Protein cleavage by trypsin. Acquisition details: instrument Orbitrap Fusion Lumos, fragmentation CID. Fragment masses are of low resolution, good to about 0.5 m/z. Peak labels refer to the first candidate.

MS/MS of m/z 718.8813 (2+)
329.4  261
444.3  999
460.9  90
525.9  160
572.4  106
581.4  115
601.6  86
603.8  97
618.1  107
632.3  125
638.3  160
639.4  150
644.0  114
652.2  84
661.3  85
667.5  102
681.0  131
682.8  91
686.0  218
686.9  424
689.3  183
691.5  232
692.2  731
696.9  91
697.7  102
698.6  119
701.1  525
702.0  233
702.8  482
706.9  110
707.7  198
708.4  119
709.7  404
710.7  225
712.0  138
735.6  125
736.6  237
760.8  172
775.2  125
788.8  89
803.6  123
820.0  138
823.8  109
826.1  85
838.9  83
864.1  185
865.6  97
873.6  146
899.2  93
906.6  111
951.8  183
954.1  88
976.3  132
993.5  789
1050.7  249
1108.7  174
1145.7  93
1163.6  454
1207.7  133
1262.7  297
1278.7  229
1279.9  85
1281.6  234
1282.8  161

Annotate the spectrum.
ion	m/z
y4 or b2	444.3
y8 or b6	993.5
b8	1163.6
p-H2O^2	709.7
b9	1262.7
b1	329.4
b7	1050.7
y6	736.6
y9	1108.7
b3	572.4
y7	865.6
b8-H2O	1145.7

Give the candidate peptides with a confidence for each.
{"[+229.1629]-VDQEYEGIVR": "99%"}

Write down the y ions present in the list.
y6, y7 and y9.

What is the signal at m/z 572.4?
The peak at m/z 572.4 is the ion b3, which here means the first 3 residues (VDQ), charge 1+.

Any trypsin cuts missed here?
No.